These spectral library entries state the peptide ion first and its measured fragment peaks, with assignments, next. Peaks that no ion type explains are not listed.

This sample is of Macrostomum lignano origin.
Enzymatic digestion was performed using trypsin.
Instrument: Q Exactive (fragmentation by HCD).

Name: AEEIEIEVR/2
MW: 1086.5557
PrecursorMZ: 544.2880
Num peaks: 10
102.056 91 E immonium
173.092 95 a2
175.119 66 y1
201.087 100 b2
274.187 59 y2
330.129 18 b3
516.313 40 y4
645.362 66 y5
758.440 41 y6
887.483 49 y7
ID confidence: 0.99

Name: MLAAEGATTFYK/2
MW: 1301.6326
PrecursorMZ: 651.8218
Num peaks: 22
102.056 3 E immonium
104.053 21 M immonium
120.081 31 F immonium
129.103 9 y1-H2O
130.087 2 y1-NH3
136.076 12 Y immonium
147.113 10 y1
217.137 100 a2
245.132 38 b2
258.109 3 int. AEG
272.124 2 int. AAE
310.176 10 y2
316.169 25 b3
387.207 5 b4
457.245 7 y3
558.294 8 y4
659.343 8 y5
730.379 5 y6
787.400 20 y7
916.442 13 y8
987.480 15 y9
1058.517 22 y10
ID confidence: 0.99

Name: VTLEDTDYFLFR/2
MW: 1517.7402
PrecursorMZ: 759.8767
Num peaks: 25
120.081 33 F immonium
136.076 27 Y immonium
158.092 7 y1-NH3
173.128 86 a2
175.119 64 y1
183.113 74 b2-H2O
187.144 94 int. TL-CO
197.128 16 int. TL-H2O
201.123 76 b2
215.139 85 int. TL
217.082 16 int. DT
243.134 34 int. LE
296.196 50 b3-H2O
305.160 13 y2-NH3
322.187 26 y2
435.271 19 y3
582.339 22 y4
745.403 79 y5
860.427 34 y6
961.476 53 y7
1076.505 100 y8
1187.525 23 y9-H2O
1205.545 86 y9
1318.632 58 y10
1419.672 13 y11
ID confidence: 0.99

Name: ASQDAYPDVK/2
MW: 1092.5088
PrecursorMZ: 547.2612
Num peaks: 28
101.071 91 Q immonium
129.102 45 y1-H2O
130.086 18 y1-NH3
131.082 29 a2
136.076 69 Y immonium
141.066 13 b2-H2O
147.113 38 y1
159.076 25 b2
228.170 7 y2-H2O
246.181 90 y2
269.124 9 b3-H2O
312.155 23 int. PDV
315.129 8 int. QDA
331.124 10 int. SQD
350.135 6 int. DAY
361.207 5 y3
376.149 7 int. YPD
384.152 5 b4-H2O
402.161 8 b4
404.197 4 y7++
440.249 5 y4-H2O
458.261 100 y4
459.221 14 y8-H2O++
621.324 22 y5
692.361 20 y6
807.388 37 y7
918.419 10 y8-NH3
935.447 4 y8
ID confidence: 0.99

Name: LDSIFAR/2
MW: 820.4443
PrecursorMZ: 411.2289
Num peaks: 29
112.087 4 R-NH3 immonium
120.081 26 F immonium
157.108 2 y1-H2O
158.092 14 y1-NH3
175.119 48 y1
185.056 2 int. DS-H2O
191.118 5 int. FA-CO
201.123 53 a2
203.066 3 int. DS
211.107 2 b2-H2O
219.112 9 int. FA
229.118 36 b2
229.129 13 y2-NH3
233.165 1 int. IF-CO
246.156 11 y2
261.160 2 int. IF
298.139 17 b3-H2O
316.150 10 b3
348.191 5 int. SIF
376.197 19 y3-NH3
393.224 50 y3
419.230 1 int. SIFA
463.220 2 int. DSIF
489.283 1 y4-NH3
506.308 15 y4
575.329 2 y5-H2O
593.340 100 y5
690.356 17 y6-H2O
708.366 67 y6
ID confidence: 0.99

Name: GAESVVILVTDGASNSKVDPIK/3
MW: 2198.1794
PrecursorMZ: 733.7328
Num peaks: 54
101.071 62 a2
102.055 37 E immonium
129.066 63 b2
129.102 22 y1-H2O
130.086 22 y1-NH3
147.113 43 y1
159.113 11 int. SV-CO
171.149 15 int. VV-CO
173.129 10 int. VT-CO
183.113 12 int. VT-H2O
183.149 14 int. PI-CO
185.165 70 int. VI-CO
187.108 12 int. SV
199.071 35 int. ES-H2O
199.145 10 int. VV
199.181 29 int. IL-CO
201.087 11 int. AE
201.123 12 int. VT
211.144 11 int. PI
213.160 71 int. VI
217.082 17 int. ES
227.175 37 int. IL
258.109 21 b3
274.103 5 int. TDG
286.176 23 y5++
298.140 14 int. ESV-H2O
312.155 11 int. VDP
312.228 11 int. VVI
316.151 10 int. ESV
326.244 56 int. VIL
327.129 47 b4-H2O
345.140 27 b4
357.249 100 y3
399.260 13 int. SVVI
416.215 15 a5
425.312 11 int. VVIL
426.198 33 b5-H2O
444.208 19 b5
472.276 13 y4
525.267 12 b6-H2O
543.277 7 b6
558.307 14 y11++
615.818 8 y12++
666.345 16 y13++
715.877 23 y14++
772.422 21 y15++
828.963 14 y16++
829.465 16 y16++ isotope
878.496 9 y17++
900.511 8 y8
987.548 18 y9
1115.609 17 y11
1230.626 12 y12
1331.682 22 y13
ID confidence: 0.99